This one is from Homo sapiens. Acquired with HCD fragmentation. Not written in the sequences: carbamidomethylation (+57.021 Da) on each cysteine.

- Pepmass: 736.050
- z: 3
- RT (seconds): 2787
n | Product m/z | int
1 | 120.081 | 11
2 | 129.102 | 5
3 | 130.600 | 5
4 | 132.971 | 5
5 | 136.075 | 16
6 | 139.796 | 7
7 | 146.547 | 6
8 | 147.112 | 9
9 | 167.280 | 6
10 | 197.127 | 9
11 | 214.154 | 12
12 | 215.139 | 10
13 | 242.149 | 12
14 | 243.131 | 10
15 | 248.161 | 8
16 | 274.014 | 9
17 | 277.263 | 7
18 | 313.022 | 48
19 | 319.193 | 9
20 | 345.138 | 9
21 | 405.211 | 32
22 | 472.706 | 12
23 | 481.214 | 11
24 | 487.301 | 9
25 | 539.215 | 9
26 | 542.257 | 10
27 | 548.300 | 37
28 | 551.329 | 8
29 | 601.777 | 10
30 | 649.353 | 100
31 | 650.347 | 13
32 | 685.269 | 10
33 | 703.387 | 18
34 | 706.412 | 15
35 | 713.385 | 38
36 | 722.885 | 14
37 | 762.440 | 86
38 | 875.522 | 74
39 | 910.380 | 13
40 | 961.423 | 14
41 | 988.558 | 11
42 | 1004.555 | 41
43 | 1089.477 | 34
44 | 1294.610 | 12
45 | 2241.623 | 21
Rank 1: QLYPENSEQLELITTQATK
Reliability: 90%
Also possible: -
Molecular formula: C96H156N24O35; Calculated mass: 2205.1165 Da; Species: Homo sapiens; Observed mass: 2205.128 Da; Residues whose order the peaks leave open: Q1-L2, P4-E8, T15-Q16
Explained peaks: 649.353 -> y6 | 762.440 -> y7 | 875.522 -> y8 | 1004.555 -> y9 | 548.300 -> y5 | 1089.477 -> b9 | 405.211 -> b3 | 136.075 -> Imm-Y | 961.423 -> b8 | 722.885 -> y13-NH3²⁺ | 242.149 -> b2 | 214.154 -> a2 | 215.139 -> IT internal | 243.131 -> LE internal | 147.112 -> y1 | 197.127 -> IT-H2O internal | 319.193 -> y3 | 345.138 -> SEQ internal | 248.161 -> y2 | 129.102 -> y1-H2O